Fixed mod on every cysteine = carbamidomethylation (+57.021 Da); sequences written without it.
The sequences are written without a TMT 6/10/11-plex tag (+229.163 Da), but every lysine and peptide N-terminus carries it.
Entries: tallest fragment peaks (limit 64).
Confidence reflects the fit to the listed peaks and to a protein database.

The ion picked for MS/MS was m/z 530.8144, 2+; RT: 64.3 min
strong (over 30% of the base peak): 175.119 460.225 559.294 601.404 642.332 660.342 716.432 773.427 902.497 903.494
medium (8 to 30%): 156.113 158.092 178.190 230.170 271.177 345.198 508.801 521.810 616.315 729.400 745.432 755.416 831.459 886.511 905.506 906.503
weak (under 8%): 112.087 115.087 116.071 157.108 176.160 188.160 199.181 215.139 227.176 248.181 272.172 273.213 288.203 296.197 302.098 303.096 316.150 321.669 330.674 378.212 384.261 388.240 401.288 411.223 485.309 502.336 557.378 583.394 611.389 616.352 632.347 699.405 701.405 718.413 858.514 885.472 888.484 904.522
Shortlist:
  DDVTLLR	99%
Modified residues: only the fixed ones
Molecular formula: C43[13C]4H82N11[15N]O15
Calculated mass: 1059.6127 Da
Matched intensity: 70%
Cleavages seen: 6 of 6
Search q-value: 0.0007
Taxon: Homo sapiens
Observed mass: 1059.614 Da
Fragment assignments: 112.087 immonium R-NH3, 157.108 y1-H2O, 158.092 y1-NH3, 175.119 y1, 199.181 int(LL-CO), 215.139 int(TL), 227.176 int(LL), 230.170 intact tag, 271.177 y2-NH3, 288.203 y2, 316.150 int(DVT), 345.198 b1, 384.261 y3-NH3, 401.288 y3, 460.225 b2, 485.309 y4-NH3, 502.336 y4, 521.810 p-H2O++, 559.294 b3, 583.394 y5-H2O, 601.404 y5, 632.347 a4, 642.332 b4-H2O, 660.342 b4, 699.405 y6-NH3, 716.432 y6, 745.432 a5, 755.416 b5-H2O, 773.427 b5, 858.514 a6, 886.511 b6

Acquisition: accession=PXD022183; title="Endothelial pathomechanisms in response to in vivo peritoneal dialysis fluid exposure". Organism: Homo sapiens. Micro-dissected arteriolar rings lysed in urea/thiourea/CHAPS buffer, FASP tryptic digestion, TMT 10-plex labelling, pooled, high-pH reverse-phase offline fractionation, low-pH nano-LC-MS/MS with data-dependent top-15 HCD on Orbitrap. Proteolysis was carried out with trypsin. Spectra from Q Exactive, fragmentation method HCD.